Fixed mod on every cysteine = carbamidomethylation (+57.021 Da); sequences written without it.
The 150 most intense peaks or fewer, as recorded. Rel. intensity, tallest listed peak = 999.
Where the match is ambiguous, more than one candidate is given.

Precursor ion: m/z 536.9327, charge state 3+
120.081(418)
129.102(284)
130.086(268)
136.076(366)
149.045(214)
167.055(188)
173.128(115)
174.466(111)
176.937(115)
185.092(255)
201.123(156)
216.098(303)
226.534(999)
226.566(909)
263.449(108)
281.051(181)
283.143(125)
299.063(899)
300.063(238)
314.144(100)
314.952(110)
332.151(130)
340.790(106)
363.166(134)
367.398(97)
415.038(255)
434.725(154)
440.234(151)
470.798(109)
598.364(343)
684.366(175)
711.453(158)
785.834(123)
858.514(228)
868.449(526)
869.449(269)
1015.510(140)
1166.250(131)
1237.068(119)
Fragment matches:
868.449,y8
120.081,immonium F
136.076,immonium Y
869.449,y8+i
185.092,b2-H2O
684.366,y6
434.725,y8²⁺
440.234,y4
1015.510,y9
332.151,b3
Likeliest peptide: TTEVYFPSMIAHGR
ID confidence: probable, 90%
Precursor error: -0.2 ppm | Intensity explained: 26% | Bonds covered: 5 of 13 | Protein: Glycoside hydrolase family 5 C-terminal domain-containing protein (FOMPIDRAFT_151051, S8FUX8) | Residues: 689-702 | Order not fixed by the main ion series: T1-E3, V4-Y5, P7-S8, M9-I10, A11-R14

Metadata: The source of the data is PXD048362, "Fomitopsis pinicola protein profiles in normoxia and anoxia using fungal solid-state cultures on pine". Sample from Fomitopsis pinicola. The digestion used trypsin. Measured on Orbitrap Exploris 480.